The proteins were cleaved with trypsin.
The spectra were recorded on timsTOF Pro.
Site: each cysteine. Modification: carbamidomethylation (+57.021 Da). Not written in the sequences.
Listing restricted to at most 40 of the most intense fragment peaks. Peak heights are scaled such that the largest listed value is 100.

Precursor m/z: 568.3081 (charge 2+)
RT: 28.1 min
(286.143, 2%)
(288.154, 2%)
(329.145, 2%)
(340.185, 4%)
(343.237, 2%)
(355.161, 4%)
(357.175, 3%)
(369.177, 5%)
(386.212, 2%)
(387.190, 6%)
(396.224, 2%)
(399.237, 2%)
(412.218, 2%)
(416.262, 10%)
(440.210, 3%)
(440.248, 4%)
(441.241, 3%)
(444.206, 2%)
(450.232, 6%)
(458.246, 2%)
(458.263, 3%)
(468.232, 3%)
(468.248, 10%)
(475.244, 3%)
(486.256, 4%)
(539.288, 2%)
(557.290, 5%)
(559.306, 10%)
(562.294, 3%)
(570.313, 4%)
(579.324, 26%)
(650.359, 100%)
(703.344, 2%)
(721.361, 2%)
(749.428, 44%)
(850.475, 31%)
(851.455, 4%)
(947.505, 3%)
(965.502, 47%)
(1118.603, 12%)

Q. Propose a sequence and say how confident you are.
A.
- GLDTVAYIQR | 99%

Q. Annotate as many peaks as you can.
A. 650.359 -> y5, 965.502 -> y8, 749.428 -> y6, 850.475 -> y7, 579.324 -> y4, 559.306 -> parent-18^2+, 468.248 -> b5-18, 416.262 -> y3, 387.190 -> b4, 369.177 -> b4-18, 557.290 -> b6, 486.256 -> b5, 458.263 -> a5, 562.294 -> y4-17, 947.505 -> y8-18, 539.288 -> b6-18, 286.143 -> b3, 399.237 -> y3-17

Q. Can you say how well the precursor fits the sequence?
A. Referenced to the computed m/z of 568.3089, the error is -1.5 ppm.

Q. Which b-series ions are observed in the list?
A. b3, b4, b5 and b6.